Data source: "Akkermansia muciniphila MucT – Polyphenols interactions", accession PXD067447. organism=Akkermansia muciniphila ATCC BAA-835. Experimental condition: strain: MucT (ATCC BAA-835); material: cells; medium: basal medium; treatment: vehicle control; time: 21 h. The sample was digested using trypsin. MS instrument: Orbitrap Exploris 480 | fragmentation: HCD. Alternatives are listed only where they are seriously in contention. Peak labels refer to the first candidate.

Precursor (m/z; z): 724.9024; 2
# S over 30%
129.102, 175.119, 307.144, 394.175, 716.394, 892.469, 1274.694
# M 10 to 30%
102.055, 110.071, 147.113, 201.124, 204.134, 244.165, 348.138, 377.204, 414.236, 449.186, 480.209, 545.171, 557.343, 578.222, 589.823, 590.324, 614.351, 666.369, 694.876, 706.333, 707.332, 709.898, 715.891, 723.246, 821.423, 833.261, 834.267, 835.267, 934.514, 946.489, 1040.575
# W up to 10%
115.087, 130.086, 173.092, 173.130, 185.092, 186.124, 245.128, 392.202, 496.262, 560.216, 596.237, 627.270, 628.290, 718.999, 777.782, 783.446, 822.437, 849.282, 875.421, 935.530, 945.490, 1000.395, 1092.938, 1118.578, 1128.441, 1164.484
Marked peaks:
  175.119 y1
  496.262 y4
  666.369 y6
  892.469 y8
  201.124 b2
  557.343 b5
  1040.575 b10
  1274.694 b12
  392.202 y3-17
  1118.578 y10-17
  935.530 b9-18
  173.130 a2
  716.394 precursor-17^2+
  102.055 immonium E
  110.071 immonium H
Suggested sequence: SLLSRPEAVSPHR
Est. probability: 0.99
Next best: n/a
PTMs: none; Error: +0.5 ppm; Share of listed intensity explained: 29%; Bond coverage: 6 of 12; Species: Akkermansia muciniphila; Neutral mass: 1447.790 Da; Order taken from the database: S1-L2, L3-R5, P6-E7, A8-V9, P11-H12